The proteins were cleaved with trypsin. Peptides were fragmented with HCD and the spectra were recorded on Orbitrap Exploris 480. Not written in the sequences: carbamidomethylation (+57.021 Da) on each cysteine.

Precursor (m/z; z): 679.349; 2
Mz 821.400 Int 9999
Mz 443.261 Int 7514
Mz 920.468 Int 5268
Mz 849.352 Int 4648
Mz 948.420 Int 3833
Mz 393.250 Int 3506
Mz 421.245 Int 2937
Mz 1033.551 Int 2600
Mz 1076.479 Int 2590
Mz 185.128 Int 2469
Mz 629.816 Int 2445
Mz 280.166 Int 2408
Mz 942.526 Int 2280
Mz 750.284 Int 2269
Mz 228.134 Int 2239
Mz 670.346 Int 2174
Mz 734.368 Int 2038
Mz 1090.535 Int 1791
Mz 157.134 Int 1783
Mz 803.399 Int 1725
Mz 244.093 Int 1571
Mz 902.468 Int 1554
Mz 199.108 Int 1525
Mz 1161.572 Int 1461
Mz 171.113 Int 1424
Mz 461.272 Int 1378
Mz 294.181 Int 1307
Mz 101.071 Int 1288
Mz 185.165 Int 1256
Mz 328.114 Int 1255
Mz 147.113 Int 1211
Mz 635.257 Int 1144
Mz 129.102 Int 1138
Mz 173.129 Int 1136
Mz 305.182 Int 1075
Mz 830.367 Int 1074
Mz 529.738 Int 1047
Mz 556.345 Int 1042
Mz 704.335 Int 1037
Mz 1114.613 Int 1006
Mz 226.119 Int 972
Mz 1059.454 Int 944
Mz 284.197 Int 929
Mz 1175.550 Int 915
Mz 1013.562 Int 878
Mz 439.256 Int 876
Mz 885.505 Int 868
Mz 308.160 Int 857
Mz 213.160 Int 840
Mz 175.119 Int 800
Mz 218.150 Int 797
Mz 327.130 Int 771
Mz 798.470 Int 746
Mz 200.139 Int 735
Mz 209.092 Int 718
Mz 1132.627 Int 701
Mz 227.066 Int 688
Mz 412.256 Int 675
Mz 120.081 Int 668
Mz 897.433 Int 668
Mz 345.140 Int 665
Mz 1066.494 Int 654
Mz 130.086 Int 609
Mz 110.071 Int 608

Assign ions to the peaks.
y1 = 147.11, y2 = 218.15, y4 = 443.26, y5 = 556.35, y7 = 798.47, y8 = 885.51, y9 = 942.53, y10 = 1013.56, y11 = 1114.61, b2 = 244.09, b3 = 345.14, y1-H2O = 129.10, y1-NH3 = 130.09, y2-H2O = 200.14, b2-NH3 = 227.07, b3-H2O = 327.13, b3-NH3 = 328.11, b9-H2O = 897.43, a1 = 101.07, precursor-H2O 2+ = 670.35

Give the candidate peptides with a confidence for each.
#1 QDTAGSELLPQAK (very high, 99%)